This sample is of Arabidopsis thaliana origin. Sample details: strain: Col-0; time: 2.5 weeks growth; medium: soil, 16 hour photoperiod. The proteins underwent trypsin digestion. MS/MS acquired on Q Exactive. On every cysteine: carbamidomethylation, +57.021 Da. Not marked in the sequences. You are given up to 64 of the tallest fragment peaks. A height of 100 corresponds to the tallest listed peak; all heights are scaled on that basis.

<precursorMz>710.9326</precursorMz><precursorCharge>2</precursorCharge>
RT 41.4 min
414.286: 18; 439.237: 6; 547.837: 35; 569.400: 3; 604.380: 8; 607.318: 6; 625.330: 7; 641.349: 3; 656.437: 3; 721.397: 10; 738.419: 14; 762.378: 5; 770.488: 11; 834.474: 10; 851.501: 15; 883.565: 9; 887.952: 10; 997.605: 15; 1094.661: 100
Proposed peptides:
  GGVLPNINSVLLPK (99%)
Modified residues: none
Chemical formula: C65H113N17O18
Precursor mass error: +4.0 ppm
Matched intensity: 66%
Bonds covered: 7 of 13
Neutral mass: 1419.851 Da
Stretches of unproven order: G1-V3, V10-K14
Ions assigned: 547.837 y10++ | 569.400 y5+ | 604.380 y11++ | 625.330 PNINSV internal | 656.437 y6+ | 770.488 y7+ | 883.565 y8+ | 997.605 y9+ | 1094.661 y10+